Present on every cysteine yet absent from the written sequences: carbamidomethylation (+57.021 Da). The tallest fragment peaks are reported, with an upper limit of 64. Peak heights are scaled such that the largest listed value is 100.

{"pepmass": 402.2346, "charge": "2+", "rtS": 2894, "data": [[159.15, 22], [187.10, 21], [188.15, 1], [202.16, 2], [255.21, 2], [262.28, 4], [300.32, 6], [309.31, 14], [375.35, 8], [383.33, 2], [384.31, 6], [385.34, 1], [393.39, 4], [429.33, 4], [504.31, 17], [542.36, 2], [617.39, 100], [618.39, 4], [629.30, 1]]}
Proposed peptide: SVLELSR
Assignment confidence: 0.99
Modifications: none | Mass error: -0.3 ppm | Cleavages seen: 5 of 6 | Protein: Uncharacterized protein BBD21 (BB_D21, P70843) | Position in protein: 233-239 | Protein's organism: Borreliella burgdorferi | Precursor neutral mass: 802.455 Da
Ions assigned: 159.15 a2, 187.10 b2, 262.28 y2, 300.32 b3, 309.31 y5++, 375.35 y3, 393.39 prec-H2O++, 429.33 b4, 504.31 y4, 542.36 b5, 617.39 y5, 618.39 y5 M+1, 629.30 b6

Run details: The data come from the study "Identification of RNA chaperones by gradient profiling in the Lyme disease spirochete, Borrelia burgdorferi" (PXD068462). Sample source (organism): Borreliella burgdorferi. Gradient profiling of Borrelia burgdorferi lysate on a glycerol gradient to find RNA-binding proteins that co-sediment with small RNAs and nascent mRNAs. Proteins in each gradient fraction of one lysate were identified by label-free LC-MS/MS; candidate proteins were then tested for RNA chaperone activity in vitro. Conditions of this sample: run type: fraction series; strain: B31-5A4; material: cell lysate; medium: BSK-II medium; extract: glycerol gradient 10-40% fraction; fraction: fraction 7. Protein digestion was performed with trypsin. MS instrument: LTQ Orbitrap Velos | fragmentation: CID. Fragment m/z values are accurate only to about 0.5.